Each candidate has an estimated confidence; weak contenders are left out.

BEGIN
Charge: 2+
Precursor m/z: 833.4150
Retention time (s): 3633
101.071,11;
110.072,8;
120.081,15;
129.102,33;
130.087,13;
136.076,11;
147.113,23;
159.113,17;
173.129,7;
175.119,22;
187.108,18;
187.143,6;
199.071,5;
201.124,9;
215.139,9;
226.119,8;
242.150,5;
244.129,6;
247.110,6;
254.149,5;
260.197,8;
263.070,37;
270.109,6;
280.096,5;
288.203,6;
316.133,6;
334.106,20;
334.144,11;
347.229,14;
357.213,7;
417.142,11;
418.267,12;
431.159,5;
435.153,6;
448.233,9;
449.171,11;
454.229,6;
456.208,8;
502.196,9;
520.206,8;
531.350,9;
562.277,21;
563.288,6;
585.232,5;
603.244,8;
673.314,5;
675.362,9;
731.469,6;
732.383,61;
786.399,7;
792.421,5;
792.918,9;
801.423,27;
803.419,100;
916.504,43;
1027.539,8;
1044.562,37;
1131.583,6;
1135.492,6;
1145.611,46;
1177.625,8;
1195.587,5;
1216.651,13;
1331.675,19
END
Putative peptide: KDLNSDM(+15.99)DSILASLK [very likely, 90%]
Modified residues: oxidation on M7
Formula: C69H120N18O27S
Monoisotopic mass: 1664.8291 Da
Explained intensity: 21%
Bond coverage: 10 of 14
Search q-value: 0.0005
Source protein: Trifunctional enzyme subunit alpha, mitochondrial (HADHA, P40939)
Organism: Homo sapiens
Measured neutral mass: 1664.815 Da
Residues whose order the peaks leave open: K1-D2, S5-D6, M7-D8, S9-I10
Fragment matches:
y1-H2O: 129.102
precursor-CH4SO^2: 801.423
y1: 147.113
y3: 347.229
y1-NH3: 130.087
y4: 418.267
y5: 531.350
b2-H2O: 226.119
y2: 260.197
b3: 357.213
b10: 1135.492
b2: 244.129
y7: 731.469
y11-CH4SO: 1131.583
b4-NH3: 454.229
y11: 1195.587
b6: 673.314
Likely also present: SVM(+15.99)DATQIAGLNC(+57.02)LR, 2+, precursor 832.91. Ions: y1 175.119, b2 187.108, y2 288.203, b3 334.144, y3 448.233, b4 449.171, b5 520.206, y4 562.277, y5 675.362, y6 732.383, y7 803.419, y8 916.504, y9 1044.562, y10 1145.611, y11 1216.651, y12 1331.675

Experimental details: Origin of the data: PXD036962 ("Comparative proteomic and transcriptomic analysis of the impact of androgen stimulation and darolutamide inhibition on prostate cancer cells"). Species sampled: Homo sapiens. Sample conditions: strain: VCaP; material: prostate cancer cell line. Digestion of the proteins employed trypsin. Instrument: Q Exactive Plus (fragmentation by HCD).